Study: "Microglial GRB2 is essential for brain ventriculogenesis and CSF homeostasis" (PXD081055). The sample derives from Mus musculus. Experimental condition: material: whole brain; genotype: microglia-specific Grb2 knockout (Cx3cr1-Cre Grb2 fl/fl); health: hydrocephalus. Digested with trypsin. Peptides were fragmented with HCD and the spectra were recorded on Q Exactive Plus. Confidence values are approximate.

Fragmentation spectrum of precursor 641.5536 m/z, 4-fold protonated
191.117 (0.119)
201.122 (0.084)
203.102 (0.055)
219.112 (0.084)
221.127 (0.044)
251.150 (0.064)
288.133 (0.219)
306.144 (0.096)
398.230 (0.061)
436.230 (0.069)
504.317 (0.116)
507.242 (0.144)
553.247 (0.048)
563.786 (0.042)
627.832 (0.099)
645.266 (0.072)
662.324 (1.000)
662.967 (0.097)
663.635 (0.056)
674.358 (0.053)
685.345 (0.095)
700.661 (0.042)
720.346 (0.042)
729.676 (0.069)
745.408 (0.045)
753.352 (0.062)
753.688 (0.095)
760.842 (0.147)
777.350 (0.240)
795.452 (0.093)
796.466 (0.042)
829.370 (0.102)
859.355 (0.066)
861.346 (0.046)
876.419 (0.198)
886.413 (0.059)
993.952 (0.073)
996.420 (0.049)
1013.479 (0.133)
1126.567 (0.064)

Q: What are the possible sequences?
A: GTFASLSELHC(+47.98)DKLHVDPENFR (0.90)

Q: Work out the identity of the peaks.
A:
* 436.230 = y3
* 662.324 = y5
* 777.350 = y6
* 876.419 = y7
* 1013.479 = y8
* 507.242 = y8^2
* 1126.567 = y9
* 563.786 = y9^2
* 627.832 = y10^2
* 685.345 = y11^2
* 760.842 = y12^2
* 829.370 = y13^2
* 553.247 = y13^3
* 993.952 = y16^2
* 662.967 = y16^3
* 700.661 = y17^3
* 729.676 = y18^3
* 753.352 = y19^3
* 306.144 = b3
* 288.133 = b3-H2O
* 191.117 = internal FA-CO
* 201.122 = internal SL
* 219.112 = internal FA
* 251.150 = internal LH
* 753.688 = y19^3 M+1

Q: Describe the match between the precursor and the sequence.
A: The theoretical m/z is 641.5525, which gives an error of +1.7 ppm.